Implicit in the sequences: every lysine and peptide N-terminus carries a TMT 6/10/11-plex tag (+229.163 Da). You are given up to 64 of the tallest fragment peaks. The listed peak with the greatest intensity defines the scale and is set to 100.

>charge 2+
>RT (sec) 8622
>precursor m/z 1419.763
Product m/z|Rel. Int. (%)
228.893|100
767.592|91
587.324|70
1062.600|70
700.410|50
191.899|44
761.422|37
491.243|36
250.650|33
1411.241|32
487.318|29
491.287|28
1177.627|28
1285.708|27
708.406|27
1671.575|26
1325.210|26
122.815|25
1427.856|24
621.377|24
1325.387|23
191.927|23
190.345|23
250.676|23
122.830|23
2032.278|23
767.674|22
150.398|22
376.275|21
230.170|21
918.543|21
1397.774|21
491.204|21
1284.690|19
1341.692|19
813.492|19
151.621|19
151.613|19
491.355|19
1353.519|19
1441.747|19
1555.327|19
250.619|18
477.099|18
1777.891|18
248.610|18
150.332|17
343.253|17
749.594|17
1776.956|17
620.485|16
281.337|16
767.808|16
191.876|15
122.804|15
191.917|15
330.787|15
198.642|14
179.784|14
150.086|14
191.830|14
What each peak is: [(376.275, "y1 +K"), (621.377, "y4 +SGT"), (708.406, "y5 +S"), (918.543, "y7 +PL"), (1062.600, "y9 +GS"), (1177.627, "y10 +N(deam)"), (1441.747, "y12 +TY"), (343.253, "b1 +I"), (587.324, "b3 +ED"), (700.410, "b4 +L"), (813.492, "b5 +I"), (1284.690, "b10"), (1397.774, "b11 +L"), (1776.956, "b14 +TYN(deam)"), (1411.241, "precursor-NH3 2+"), (230.170, "tag ion")]
Likeliest peptide: IEDLIGNNSVLTYN(deam)GSPLSSGTK
Probability correct: 99%
PTMs: deamidation on N14; Elemental formula: C118[13C]8H206N28[15N]2O43; Theoretical neutral mass: 2837.5064 Da; Cleavages seen: 12 of 22; Protein match: Transcriptional regulator (BWR10_10585, A0A0D6U5T3); Neutral mass: 2837.511 Da; Order taken from the database: E2-D3, G6-V10, T12-Y13, G15-S16, P17-L18, S20-T22

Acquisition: Biological source: Lacticaseibacillus rhamnosus. Sample details: strain: BS-Pro-8 (KCTC 15876BP); material: bacterial vesicles (extracellular vesicles and cell-derived vesicles, pooled); method: TMT 6-plex, nano-LC C18, Orbitrap Exploris 480; tmt channels: extracellular vesicles and cell-derived vesicles. The peptides come from proteins digested with trypsin. The technique used to fragment the peptides was HCD.